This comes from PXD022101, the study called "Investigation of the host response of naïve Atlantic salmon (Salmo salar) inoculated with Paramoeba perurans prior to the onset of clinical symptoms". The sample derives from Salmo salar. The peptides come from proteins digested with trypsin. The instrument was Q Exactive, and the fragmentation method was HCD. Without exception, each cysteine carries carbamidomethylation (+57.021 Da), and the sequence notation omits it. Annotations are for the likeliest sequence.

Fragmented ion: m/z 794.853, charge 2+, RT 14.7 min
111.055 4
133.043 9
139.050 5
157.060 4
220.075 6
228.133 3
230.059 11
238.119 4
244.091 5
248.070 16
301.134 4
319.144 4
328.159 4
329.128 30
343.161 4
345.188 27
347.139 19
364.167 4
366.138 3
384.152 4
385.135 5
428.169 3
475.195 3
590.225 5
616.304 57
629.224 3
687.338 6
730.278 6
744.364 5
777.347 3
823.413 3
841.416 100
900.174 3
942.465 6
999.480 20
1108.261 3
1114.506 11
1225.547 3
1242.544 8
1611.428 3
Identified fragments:
345.19,y3
616.30,y6
687.34,y7
744.36,y8
841.42,y9
942.47,y10
999.48,y11
1114.51,y12
248.07,b2
347.14,b3
475.20,b4
590.23,b5
328.16,y3-NH3
823.41,y9-H2O
1225.55,y13-NH3
230.06,b2-H2O
329.13,b3-H2O
730.28,b7-H2O
133.04,a1
220.08,a2
319.14,a3
228.13,internal VQ
244.09,internal QD
343.16,internal VQD
Suggested sequence: CSVQDGTPGAP[Oxidation]GTP[Oxidation]GR, probability 0.70
Observed mass: 1587.691 Da